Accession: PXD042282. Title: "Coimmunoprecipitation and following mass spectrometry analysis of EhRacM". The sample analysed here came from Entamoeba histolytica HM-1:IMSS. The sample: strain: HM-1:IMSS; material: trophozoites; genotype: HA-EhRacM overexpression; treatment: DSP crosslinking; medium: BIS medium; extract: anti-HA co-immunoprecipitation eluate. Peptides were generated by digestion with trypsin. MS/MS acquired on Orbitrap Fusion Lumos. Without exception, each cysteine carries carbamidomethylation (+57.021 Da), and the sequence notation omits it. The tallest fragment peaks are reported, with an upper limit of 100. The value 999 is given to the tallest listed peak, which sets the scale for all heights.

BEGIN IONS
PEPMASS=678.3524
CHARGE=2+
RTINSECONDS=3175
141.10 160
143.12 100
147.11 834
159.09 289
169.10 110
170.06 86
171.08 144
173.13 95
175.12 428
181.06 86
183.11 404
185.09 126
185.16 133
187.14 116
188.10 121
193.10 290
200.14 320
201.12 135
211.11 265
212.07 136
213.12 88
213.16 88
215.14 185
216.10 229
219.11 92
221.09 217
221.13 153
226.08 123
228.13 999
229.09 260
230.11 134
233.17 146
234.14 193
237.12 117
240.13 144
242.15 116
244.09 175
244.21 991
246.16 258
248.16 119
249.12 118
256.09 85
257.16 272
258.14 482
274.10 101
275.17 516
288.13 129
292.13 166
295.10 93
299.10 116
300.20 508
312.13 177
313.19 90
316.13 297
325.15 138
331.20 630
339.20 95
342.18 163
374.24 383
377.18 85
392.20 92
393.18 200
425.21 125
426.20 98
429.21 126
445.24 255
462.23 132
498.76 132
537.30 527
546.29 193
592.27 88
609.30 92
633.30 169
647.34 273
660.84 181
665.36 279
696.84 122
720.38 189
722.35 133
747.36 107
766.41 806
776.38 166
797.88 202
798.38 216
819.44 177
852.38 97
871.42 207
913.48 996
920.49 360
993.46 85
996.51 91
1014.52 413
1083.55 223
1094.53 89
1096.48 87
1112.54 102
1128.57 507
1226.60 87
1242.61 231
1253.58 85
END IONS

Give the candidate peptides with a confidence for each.
INNTFTQYVQK
Confidence in the match: 99%
Other candidates: nothing close

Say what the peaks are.
y1 147.11, a2 200.14, b2-NH3 211.11, b2 228.13, y2-H2O 257.16, y2-NH3 258.14, y2 275.17, b3-NH3 325.15, b3 342.18, y3 374.24, FTQ internal 377.18, TQY internal 393.18, b4-H2O 425.21, b4-NH3 426.20, y8-H2O++ 498.76, y4 537.30, y5 665.36, y6 766.41, y7 913.48, y8-H2O 996.51, y8 1014.52, y9 1128.57, y10 1242.61

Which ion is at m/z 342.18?
m/z 342.18, ion b3, the first 3 residues (INN), charge 1+.

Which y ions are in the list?
y1, y2, y3, y4, y5, y6, y7, y8, y9 and y10.